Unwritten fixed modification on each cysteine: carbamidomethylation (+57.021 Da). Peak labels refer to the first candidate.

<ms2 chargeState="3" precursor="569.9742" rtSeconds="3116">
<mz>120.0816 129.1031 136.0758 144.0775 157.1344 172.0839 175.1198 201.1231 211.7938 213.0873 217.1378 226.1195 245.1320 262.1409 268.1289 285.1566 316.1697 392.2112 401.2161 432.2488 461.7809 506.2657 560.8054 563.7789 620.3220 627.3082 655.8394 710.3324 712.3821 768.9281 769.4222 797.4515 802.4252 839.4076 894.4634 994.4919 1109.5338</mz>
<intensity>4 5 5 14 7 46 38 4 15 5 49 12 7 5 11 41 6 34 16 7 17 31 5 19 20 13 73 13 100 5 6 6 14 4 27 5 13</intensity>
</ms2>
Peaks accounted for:
175.1198  y1
401.2161  y3
627.3082  y5
392.2112  y6^2
506.2657  y8^2
563.7789  y9^2
620.3220  y10^2
655.8394  y11^2
712.3821  y12^2
768.9281  y13^2
285.1566  b3
994.4919  y8-NH3
1109.5338  y9-NH3
268.1289  b3-NH3
144.0775  a2
Suggested sequence: NGLLAIDLDRPEPER, probability 0.99
Modifications: none | Chemical formula: C73H122N22O25 | Monoisotopic mass: 1706.8951 Da | Bond coverage: 10 of 14 | Protein match: Heat shock protein, Hsp20 family (BruAb1_0159, Q57FL3) | Location: 115-129 | Residues whose order the peaks leave open: N1-G2, L8-D9, P11-E12, P13-E14

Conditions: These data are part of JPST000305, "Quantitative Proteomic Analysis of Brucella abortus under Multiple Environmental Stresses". The sample comes from Brucella abortus. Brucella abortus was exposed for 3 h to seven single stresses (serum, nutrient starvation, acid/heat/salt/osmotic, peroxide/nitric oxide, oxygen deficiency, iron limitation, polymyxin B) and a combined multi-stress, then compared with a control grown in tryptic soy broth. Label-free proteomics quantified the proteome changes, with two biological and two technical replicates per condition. The sample: strain: 104-M; material: cells. The protease here was trypsin. Instrument = Q Exactive.